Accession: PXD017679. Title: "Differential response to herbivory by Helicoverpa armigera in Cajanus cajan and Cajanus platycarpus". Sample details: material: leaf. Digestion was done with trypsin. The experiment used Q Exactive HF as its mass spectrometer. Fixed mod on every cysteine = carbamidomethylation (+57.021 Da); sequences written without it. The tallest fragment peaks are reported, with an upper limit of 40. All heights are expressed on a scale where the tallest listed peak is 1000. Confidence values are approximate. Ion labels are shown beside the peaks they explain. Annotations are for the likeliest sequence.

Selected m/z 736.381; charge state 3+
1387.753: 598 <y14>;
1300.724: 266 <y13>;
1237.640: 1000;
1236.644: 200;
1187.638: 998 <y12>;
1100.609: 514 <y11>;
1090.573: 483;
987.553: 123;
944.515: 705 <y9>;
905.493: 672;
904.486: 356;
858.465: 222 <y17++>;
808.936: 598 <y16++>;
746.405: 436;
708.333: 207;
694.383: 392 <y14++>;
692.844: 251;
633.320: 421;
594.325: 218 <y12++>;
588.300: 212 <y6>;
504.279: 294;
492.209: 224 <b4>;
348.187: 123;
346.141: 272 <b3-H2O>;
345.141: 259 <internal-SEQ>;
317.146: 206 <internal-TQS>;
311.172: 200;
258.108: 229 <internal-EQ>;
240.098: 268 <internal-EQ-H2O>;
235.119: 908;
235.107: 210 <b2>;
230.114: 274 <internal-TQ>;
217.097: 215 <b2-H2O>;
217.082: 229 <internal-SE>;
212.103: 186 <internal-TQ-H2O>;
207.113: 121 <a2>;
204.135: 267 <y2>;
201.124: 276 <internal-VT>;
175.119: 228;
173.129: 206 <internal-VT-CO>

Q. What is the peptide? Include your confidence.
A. FSEQVTQSLSGVSIRPASEGK 99%

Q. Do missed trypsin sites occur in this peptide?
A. Missed sites: 0.

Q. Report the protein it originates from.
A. MHD domain-containing protein (KK1_003724, A0A151SRL4), residues 591 to 611.